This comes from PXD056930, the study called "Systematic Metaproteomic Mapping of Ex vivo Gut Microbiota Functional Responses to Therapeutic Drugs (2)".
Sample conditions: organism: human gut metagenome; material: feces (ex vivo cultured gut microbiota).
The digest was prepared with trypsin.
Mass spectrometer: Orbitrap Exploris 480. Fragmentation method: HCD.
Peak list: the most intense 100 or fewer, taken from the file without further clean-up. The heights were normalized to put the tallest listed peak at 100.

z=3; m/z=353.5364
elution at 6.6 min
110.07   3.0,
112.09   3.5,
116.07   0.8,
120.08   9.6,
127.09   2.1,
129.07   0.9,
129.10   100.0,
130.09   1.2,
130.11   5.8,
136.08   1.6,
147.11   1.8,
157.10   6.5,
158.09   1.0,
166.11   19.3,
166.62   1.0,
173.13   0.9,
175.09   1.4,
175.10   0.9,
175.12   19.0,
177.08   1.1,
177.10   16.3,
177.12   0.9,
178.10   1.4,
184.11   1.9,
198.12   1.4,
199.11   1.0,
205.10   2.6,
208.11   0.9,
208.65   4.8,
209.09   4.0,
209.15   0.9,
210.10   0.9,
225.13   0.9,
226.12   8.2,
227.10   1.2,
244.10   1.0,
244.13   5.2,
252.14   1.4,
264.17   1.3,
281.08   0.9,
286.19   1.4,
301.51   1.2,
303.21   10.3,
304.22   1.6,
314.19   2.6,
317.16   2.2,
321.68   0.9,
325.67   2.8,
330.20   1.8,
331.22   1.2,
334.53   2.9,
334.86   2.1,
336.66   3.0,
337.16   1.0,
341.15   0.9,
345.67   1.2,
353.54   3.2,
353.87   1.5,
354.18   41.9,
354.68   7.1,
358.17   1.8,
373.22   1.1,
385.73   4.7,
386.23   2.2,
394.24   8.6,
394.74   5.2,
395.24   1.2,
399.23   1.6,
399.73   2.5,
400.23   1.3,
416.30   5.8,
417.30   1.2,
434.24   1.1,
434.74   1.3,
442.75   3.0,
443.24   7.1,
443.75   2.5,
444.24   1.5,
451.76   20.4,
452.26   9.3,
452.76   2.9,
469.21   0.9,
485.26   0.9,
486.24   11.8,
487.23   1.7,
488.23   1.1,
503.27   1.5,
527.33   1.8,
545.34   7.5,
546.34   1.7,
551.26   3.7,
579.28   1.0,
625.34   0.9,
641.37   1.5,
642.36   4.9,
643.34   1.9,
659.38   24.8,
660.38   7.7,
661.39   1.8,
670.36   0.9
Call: GVDKNEIKR (99%)
Modified residues: none | Formula: C44H79N15O15 | Theoretical neutral mass: 1057.5880 Da | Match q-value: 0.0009 | Observed mass: 1057.587 Da
Fragment matches: 112.09 = imm R-NH3, 129.10 = a2, 130.11 = a2 13C, 157.10 = b2, 158.09 = y1-NH3, 175.12 = y1, 208.65 = y3^2, 209.15 = y3^2 13C, 244.13 = a3, 264.17 = y4-H2O^2, 286.19 = y2-NH3, 301.51 = y7^3, 303.21 = y2, 304.22 = y2 13C, 321.68 = y5-NH3^2, 330.20 = y5^2, 334.53 = y8^3, 334.86 = y8^3 13C, 353.54 = parent^3, 353.87 = parent^3 13C, 358.17 = internal-DKN, 385.73 = y6-NH3^2, 386.23 = y6-NH3^2 13C, 394.24 = y6^2, 394.74 = y6^2 13C, 395.24 = y6^2 13C2, 416.30 = y3, 417.30 = y3 13C, 443.24 = y7-NH3^2, 443.75 = y7-NH3^2 13C, 444.24 = y7-NH3^2 13C2, 451.76 = y7^2, 452.26 = y7^2 13C, 452.76 = y7^2 13C2, 527.33 = y4-H2O, 545.34 = y4, 546.34 = y4 13C, 641.37 = y5-H2O, 642.36 = y5-NH3, 659.38 = y5, 660.38 = y5 13C, 661.39 = y5 13C2